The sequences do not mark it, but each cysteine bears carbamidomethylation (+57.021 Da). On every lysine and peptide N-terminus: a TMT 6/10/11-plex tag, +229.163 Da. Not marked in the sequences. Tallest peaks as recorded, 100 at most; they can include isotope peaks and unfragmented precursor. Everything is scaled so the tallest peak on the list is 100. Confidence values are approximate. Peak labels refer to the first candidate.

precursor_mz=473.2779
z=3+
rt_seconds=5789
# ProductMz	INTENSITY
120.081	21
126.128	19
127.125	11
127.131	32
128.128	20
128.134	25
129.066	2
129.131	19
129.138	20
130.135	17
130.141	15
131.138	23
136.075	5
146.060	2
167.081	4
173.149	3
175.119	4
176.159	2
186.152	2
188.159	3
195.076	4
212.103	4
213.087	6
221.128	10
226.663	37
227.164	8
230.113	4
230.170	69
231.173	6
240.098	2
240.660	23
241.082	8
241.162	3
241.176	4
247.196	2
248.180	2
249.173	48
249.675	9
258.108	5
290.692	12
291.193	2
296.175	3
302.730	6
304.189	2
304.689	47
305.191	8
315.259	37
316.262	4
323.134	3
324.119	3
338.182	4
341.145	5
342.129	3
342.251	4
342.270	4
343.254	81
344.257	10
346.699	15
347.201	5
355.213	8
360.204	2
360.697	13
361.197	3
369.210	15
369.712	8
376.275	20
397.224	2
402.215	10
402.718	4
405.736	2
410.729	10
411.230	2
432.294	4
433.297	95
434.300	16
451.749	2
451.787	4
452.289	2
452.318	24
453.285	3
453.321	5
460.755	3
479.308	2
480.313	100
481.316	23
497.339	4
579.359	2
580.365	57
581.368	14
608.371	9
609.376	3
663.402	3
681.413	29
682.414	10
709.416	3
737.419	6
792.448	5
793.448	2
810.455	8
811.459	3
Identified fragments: y1 (376.275), y2 (433.297), y3 (580.365), y4 (681.413), y5 (810.455), b1 (343.254), b2 (480.313), b2(2+) (240.660), b3 (608.371), b3(2+) (304.689), b4 (737.419), b4(2+) (369.210), y4-18 (663.402), y5-18 (792.448), y6-18(2+) (460.755), b3-17(2+) (296.175), b4-18(2+) (360.204), b4-17(2+) (360.697), b5-18(2+) (410.729), a1 (315.259), a2 (452.318), p(2+) (709.416), QE-28 internal (230.113), QE-18 internal (240.098), QE internal (258.108), imm F (120.081), intact tag (230.170), reporter (126.128), reporter (127.125), reporter (127.131), reporter (128.128), reporter (128.134), reporter (129.131), reporter (129.138), reporter (130.135), reporter (130.141), reporter (131.138), intact tag M+1 (231.173), b2(2+) M+1 (241.162), b3(2+) M+1 (305.191), a1 M+1 (316.262), b1 M+1 (344.257), b4-17(2+) M+1 (361.197), b4(2+) M+1 (369.712), b5-18(2+) M+1 (411.230), y2 M+1 (434.300), a2 M+1 (453.321), b2 M+1 (481.316), y3 M+1 (581.368), b3 M+1 (609.376), y4 M+1 (682.414), y5-18 M+1 (793.448), y5 M+1 (811.459)
Best match: IHQETFGK
Est. probability: 0.99
Elemental formula: C59[13C]8H106N14[15N]2O17 | Theoretical neutral mass: 1416.8131 Da | Share of listed intensity explained: 78% | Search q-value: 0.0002 | Protein: Splicing factor 3B subunit 3 (SF3B3, Q15393) | Location: 102-109 | Stretches of unproven order: none

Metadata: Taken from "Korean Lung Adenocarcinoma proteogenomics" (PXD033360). Species: Homo sapiens. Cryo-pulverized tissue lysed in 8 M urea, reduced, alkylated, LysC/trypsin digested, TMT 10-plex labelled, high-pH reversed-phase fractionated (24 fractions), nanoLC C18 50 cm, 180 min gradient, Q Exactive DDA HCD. Recorded for this sample: material: lung tissue; clinical group: never-smoker lung adenocarcinoma without EGFR or ALK alteration; extract: tryptic peptides, high-pH reversed-phase fraction, global proteome; fraction: 4. Protease: trypsin. The instrument in this experiment was Q Exactive; ions were fragmented by HCD.